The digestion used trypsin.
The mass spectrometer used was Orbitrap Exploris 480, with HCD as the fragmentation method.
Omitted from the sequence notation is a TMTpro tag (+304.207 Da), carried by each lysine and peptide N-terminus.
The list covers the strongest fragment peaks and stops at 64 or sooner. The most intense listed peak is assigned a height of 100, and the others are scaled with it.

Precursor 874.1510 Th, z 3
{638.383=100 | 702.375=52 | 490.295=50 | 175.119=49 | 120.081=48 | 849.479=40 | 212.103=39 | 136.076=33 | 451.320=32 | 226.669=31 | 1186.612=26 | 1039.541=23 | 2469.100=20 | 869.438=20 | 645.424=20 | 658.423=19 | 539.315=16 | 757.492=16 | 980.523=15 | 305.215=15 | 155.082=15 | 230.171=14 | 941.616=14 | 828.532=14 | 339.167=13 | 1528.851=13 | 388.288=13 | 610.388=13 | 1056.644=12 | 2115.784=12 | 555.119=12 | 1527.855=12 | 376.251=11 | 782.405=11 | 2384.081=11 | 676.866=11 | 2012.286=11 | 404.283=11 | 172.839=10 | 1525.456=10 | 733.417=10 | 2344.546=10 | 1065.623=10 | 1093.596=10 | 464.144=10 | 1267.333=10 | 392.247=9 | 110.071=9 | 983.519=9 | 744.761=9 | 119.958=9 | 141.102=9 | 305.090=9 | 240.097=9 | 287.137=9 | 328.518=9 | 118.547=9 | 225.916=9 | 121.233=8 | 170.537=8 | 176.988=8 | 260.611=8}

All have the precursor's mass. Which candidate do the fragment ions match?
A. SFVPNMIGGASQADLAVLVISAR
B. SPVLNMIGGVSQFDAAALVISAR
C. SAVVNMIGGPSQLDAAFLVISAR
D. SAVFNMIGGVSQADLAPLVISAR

Result: A, SFVPNMIGGASQADLAVLVISAR. Per candidate, the matched b and y ions number 13 for A, 3 for B, 4 for C and 3 for D.

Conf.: 99%
Assignments:
  175.119 y(1)
  658.423 y(6)
  757.492 y(7)
  828.532 y(8)
  941.616 y(9)
  1056.644 y(10)
  1527.855 y(16)
  392.247 b(1)
  539.315 b(2)
  638.383 b(3)
  849.479 b(5)
  980.523 b(6)
  1093.596 b(7)
  983.519 y(20)-NH3++
  610.388 a(3)
  287.137 ASQ internal
  120.081 Imm-F
  305.215 cleaved tag
  1528.851 y(16) iso1